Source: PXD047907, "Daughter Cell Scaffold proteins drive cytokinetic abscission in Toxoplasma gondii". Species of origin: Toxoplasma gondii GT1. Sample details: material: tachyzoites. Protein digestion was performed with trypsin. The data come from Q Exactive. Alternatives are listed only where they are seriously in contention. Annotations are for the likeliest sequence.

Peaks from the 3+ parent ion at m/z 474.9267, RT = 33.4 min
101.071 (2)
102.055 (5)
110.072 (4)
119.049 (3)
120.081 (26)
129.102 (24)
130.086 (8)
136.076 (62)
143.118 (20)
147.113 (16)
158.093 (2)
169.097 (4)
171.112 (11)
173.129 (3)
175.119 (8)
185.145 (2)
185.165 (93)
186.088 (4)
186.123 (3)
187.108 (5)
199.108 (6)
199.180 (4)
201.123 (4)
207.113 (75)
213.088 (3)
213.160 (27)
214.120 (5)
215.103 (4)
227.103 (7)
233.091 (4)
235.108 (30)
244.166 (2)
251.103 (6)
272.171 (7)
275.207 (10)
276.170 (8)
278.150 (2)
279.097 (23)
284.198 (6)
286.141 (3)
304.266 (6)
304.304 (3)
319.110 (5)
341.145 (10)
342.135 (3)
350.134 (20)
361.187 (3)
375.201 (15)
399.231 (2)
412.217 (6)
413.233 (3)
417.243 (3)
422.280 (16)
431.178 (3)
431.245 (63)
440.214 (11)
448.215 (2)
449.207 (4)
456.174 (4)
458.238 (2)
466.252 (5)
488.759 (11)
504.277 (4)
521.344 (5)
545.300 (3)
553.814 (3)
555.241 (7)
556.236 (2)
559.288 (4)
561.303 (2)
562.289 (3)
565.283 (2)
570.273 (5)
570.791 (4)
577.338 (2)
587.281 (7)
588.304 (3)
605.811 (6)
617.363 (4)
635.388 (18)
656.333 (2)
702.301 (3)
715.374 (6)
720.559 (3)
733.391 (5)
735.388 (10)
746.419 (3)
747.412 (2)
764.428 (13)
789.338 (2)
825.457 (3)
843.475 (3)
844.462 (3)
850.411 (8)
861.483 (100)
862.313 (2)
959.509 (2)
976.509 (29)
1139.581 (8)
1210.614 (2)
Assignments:
* 861.483 = y7
* 185.165 = a2
* 207.113 = AY-CO internal
* 431.245 = y7++
* 136.076 = Imm-Y
* 235.108 = AY internal
* 976.509 = y8
* 213.160 = b2
* 120.081 = Imm-F
* 129.102 = y1-H2O
* 279.097 = YD internal
* 143.118 = VA-CO internal
* 350.134 = AYD internal
* 635.388 = y5
* 147.113 = y1
* 422.280 = y3
* 764.428 = y6
* 488.759 = y8++
* 440.214 = PENV internal
* 171.112 = VA internal
* 341.145 = PEN internal
* 275.207 = y2
* 1139.581 = y9
* 276.170 = FK internal
* 130.086 = y1-NH3
* 227.103 = PE internal
* 587.281 = PENVF internal
* 284.198 = b3
* 715.374 = PENVFK internal
* 605.811 = y10++
* 251.103 = YD-CO internal
* 199.108 = PE-CO internal
* 102.055 = Imm-E
* 521.344 = y4
* 214.120 = NV internal
* 456.174 = DPEN internal
* 449.207 = VAYD internal
* 843.475 = y7-H2O
* 186.123 = NV-CO internal
* 562.289 = b5
* 746.419 = y6-H2O
* 361.187 = NVF internal
* 844.462 = y7-NH3
* 213.088 = DP internal
* 1210.614 = y10
* 747.412 = y6-NH3
Call: IVAYDPENVFKK, firm
Modifications: none | Elemental formula: C67H103N15O19 | Theoretical neutral mass: 1421.7555 Da | Share of listed intensity explained: 79% | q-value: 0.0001 | Source protein: Putative Hit family protein involved in cell-cycle regulation (TGGT1_243580, A0A125YTN5) | Taxon: Toxoplasma gondii | Measured neutral mass: 1421.758 Da | Order not fixed by the main ion series: I1-V2